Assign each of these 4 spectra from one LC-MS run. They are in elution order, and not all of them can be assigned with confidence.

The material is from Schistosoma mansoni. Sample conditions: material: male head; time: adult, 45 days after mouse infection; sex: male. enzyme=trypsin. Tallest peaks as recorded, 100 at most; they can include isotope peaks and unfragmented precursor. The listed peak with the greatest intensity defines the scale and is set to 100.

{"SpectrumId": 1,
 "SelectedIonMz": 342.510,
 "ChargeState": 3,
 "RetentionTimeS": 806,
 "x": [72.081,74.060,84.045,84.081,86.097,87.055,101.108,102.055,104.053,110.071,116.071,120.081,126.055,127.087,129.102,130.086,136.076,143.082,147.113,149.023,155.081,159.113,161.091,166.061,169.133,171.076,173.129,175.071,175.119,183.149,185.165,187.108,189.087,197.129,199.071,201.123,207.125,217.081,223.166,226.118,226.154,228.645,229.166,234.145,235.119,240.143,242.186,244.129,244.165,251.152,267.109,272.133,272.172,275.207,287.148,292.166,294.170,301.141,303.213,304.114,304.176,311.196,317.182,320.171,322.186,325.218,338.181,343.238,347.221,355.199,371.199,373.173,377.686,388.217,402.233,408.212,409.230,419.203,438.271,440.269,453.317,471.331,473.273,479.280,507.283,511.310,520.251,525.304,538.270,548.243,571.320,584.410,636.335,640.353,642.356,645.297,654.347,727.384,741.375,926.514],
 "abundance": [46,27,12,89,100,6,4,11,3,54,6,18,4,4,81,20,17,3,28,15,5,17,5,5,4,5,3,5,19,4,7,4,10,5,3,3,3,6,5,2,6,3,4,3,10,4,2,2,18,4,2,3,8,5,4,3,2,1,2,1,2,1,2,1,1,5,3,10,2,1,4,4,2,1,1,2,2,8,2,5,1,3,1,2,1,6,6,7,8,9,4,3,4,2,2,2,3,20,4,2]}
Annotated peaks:
  147.113 y1
  74.060 y1²⁺
  244.165 y2
  304.176 b2
  419.203 b3
  548.243 b4
  645.297 b5
  129.102 y1-H2O
  130.086 y1-NH3
  226.154 y2-H2O
  287.148 b2-NH3
  520.251 a4
  84.045 imm. E-H2O
  84.081 imm. K-NH3
  101.108 imm. K
  102.055 imm. E
  110.071 imm. H
  120.081 imm. F
Assignment: FRDEPHPK
Conf.: 0.85
Modified residues: none | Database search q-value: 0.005 | Precursor neutral mass: 1024.508 Da
Likely co-fragmented peptide: LSVSEAHKR, charge 3, m/z 342.86; its peaks: y1 175.119, b2 201.123, y2 303.213, y3 440.269, y4 511.310, y5 640.353, y6 727.384

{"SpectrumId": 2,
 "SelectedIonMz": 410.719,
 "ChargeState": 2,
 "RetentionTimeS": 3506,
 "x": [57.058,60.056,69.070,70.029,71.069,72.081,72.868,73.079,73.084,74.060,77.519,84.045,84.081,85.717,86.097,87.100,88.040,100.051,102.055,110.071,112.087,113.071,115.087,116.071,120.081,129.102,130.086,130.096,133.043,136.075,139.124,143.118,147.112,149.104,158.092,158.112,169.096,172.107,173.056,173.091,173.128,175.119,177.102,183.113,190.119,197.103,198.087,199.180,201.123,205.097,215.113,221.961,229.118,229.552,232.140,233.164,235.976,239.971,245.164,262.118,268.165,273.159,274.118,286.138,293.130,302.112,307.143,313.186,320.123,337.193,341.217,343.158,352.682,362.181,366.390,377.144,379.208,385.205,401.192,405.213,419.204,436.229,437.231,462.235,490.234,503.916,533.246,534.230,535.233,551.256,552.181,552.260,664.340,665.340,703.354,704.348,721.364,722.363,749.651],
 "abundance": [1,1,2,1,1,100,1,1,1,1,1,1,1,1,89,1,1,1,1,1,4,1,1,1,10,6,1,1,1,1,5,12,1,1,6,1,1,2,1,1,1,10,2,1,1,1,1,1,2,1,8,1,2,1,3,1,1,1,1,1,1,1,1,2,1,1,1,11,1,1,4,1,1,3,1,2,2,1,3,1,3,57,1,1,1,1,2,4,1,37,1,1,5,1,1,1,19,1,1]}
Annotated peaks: -
Assignment: unassigned
Precursor neutral mass: 819.423 Da

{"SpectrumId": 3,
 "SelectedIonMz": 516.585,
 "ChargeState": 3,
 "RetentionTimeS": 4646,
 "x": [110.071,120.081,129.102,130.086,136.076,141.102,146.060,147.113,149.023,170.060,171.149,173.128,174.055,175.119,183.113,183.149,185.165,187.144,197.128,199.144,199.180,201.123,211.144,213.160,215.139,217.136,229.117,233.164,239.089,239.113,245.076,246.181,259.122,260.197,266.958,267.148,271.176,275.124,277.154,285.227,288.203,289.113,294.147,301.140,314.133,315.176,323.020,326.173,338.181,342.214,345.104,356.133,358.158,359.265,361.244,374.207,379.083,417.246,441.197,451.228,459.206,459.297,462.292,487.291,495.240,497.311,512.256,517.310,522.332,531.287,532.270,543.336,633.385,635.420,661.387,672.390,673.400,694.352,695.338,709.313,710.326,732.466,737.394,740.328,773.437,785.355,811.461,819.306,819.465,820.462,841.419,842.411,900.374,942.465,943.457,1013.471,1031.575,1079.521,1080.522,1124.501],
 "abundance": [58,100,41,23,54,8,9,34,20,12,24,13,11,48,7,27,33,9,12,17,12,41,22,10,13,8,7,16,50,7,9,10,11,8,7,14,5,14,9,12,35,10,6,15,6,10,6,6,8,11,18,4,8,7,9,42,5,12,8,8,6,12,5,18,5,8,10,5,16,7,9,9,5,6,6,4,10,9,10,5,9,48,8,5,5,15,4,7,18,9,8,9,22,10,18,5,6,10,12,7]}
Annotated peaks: -
Assignment: unknown
Precursor neutral mass: 1546.733 Da

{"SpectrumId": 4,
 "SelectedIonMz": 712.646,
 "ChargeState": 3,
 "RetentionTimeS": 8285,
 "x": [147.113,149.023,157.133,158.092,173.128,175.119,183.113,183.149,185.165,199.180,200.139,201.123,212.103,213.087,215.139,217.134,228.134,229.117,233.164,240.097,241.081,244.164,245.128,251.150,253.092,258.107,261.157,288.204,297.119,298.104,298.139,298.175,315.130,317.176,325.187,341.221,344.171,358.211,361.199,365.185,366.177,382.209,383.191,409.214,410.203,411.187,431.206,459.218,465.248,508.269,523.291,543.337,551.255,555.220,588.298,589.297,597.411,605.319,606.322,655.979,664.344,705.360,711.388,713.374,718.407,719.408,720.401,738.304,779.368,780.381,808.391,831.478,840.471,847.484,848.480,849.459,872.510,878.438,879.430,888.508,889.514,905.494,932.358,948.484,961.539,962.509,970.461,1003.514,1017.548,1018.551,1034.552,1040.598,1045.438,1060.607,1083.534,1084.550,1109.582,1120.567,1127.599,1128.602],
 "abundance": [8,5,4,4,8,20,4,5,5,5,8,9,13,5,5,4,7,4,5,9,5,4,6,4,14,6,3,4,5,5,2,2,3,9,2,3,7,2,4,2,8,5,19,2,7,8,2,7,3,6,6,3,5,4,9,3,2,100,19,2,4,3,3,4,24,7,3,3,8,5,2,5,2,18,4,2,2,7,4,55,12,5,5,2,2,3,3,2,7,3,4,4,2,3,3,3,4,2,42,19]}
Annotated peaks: -
Assignment: not identified
Precursor neutral mass: 2134.916 Da